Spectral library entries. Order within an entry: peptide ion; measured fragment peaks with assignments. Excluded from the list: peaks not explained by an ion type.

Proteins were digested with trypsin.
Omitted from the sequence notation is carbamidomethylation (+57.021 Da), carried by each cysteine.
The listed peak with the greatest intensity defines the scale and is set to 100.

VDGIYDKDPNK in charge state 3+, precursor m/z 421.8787
88.04 (1) (imm D)
129.10 (42) (y1-18)
130.09 (13) (y1-17)
136.08 (38) (imm Y)
143.12 (36) (int(GI-28))
145.06 (2) (int(DG-28))
147.11 (16) (y1)
171.11 (6) (int(GI))
173.06 (4) (int(DG))
184.11 (2) (int(PN-28))
187.11 (20) (a2)
212.10 (16) (int(PN))
213.09 (2) (int(DP))
215.10 (13) (b2)
243.15 (1) (y2-18)
244.13 (12) (a3)
251.10 (2) (int(YD-28))
261.16 (17) (y2)
272.12 (5) (b3)
279.10 (4) (int(YD))
286.14 (18) (int(DGI))
340.20 (6) (y3-18)
341.18 (13) (y3-17)
358.21 (100) (y3)
359.15 (6) (int(DKD))
407.19 (4) (int(YDK))
440.21 (9) (y7^2)
455.23 (2) (y4-18)
456.21 (2) (y4-17)
473.23 (10) (y4)
496.76 (1) (y8^2)
522.22 (29) (int(YDKD))
573.77 (5) (y10-18^2)
582.78 (6) (y10^2)
584.30 (1) (y5-17)
601.33 (10) (y5)
699.32 (3) (y6-17)
716.36 (23) (y6)
861.41 (3) (y7-18)
862.39 (4) (y7-17)
879.42 (52) (y7)
1049.52 (8) (y9)
How sure: confident

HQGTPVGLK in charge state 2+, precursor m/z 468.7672
249.10 (31) (b2-17)
266.12 (27) (b2)
317.22 (21) (y3)
400.23 (20) (y8^2)
406.19 (20) (b4-18)
424.20 (49) (b4)
513.34 (27) (y5)
660.32 (17) (b7-17)
671.40 (99) (y7)
677.35 (15) (b7)
782.45 (28) (y8-17)
790.43 (32) (b8)
799.47 (14) (y8)
936.53 (100) (p)
How sure: confident